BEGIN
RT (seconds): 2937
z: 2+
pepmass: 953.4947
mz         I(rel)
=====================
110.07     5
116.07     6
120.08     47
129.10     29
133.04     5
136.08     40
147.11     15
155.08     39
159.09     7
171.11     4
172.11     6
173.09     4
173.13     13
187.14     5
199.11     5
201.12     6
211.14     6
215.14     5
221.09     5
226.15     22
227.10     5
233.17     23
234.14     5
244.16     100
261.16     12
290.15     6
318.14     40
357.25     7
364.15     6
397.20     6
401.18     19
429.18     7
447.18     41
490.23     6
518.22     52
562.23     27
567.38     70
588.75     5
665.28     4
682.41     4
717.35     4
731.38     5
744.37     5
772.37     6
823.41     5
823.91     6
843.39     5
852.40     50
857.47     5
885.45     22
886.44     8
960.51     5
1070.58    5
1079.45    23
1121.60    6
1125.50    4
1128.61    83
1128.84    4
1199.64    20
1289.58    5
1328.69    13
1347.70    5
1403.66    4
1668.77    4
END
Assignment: FLPGYEAPAFMDPLLPK - near certain, 99%
Theoretical neutral mass: 1904.9746 Da; Precursor error: +0.1 ppm; Share of listed intensity explained: 70%; Bond coverage: 10 of 16; Taxon: Homo sapiens; Stretches of unproven order: F1-L2, P3-Y5, P8-A9, F10-M11, P13-L14
Fragment annotation: {"147.11": "y1", "244.16": "y2", "357.25": "y3", "567.38": "y5", "682.41": "y6", "960.51": "y8", "1128.61": "y10", "1199.64": "y11", "1328.69": "y12", "823.41": "y15^2", "261.16": "b2", "129.10": "y1-H2O", "226.15": "y2-H2O", "233.17": "a2", "155.08": "internal PG", "211.14": "internal LP", "221.09": "internal GY", "318.14": "internal PGY", "364.15": "internal YEA", "447.18": "internal PGYE", "518.22": "internal PGYEA", "562.23": "internal PAFMD", "120.08": "imm F", "136.08": "imm Y", "823.91": "y15^2 isotope"}

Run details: The sample derives from Homo sapiens. Urine ultrafiltration separating proteins (retentate, digested) from endogenous peptides (filtrate); each fractionated into pooled fractions (3-5, 6, 7-9); LC-MS/MS on Q Exactive, duplicate injections. Fragment ions were generated by HCD.